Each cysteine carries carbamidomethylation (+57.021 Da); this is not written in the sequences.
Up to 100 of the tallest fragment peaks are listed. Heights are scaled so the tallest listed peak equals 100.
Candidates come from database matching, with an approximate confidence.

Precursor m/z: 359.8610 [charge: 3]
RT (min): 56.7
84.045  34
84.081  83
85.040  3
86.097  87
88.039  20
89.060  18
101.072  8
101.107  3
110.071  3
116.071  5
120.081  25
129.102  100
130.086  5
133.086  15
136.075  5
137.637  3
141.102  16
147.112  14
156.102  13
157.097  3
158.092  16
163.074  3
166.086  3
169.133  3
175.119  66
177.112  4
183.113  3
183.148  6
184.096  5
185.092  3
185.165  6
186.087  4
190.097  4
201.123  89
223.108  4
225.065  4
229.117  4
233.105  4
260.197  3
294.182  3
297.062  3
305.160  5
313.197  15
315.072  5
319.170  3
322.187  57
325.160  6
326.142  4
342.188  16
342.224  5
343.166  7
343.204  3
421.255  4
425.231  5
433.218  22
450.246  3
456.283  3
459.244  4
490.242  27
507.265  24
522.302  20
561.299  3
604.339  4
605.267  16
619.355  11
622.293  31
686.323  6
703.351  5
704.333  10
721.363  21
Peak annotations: 175.12 y1+ +R, 322.19 y2+ +F, 450.25 y3+ +Q, 507.27 y4+ +G, 622.29 y5+ +D, 721.36 y6+ +V, 425.23 y7++ +K, 229.12 b2+ +DI, 456.28 b4+ +KV, 158.09 y1-NH3+, 305.16 y2-NH3+, 433.22 y3-NH3+, 490.24 y4-NH3+, 605.27 y5-NH3+, 703.35 y6-H2O+, 704.33 y6-NH3+, 88.04 a1+, 201.12 a2+, 186.09 internal-GQ, 84.05 imm(Q-NH3), 84.08 imm(K-NH3), 86.10 imm(L/I), 101.07 imm(Q), 101.11 imm(K), 120.08 imm(F)
Putative peptide: DIKVDGQFR, 0.99
Modifications: none
Formula: C47H76N14O15
Theoretical neutral mass: 1076.5615 Da
Precursor mass error: -0.3 ppm
Share of listed intensity explained: 64%
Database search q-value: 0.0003
Observed mass: 1076.561 Da

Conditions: Peptides were generated by digestion with trypsin. MS used: Q Exactive Plus.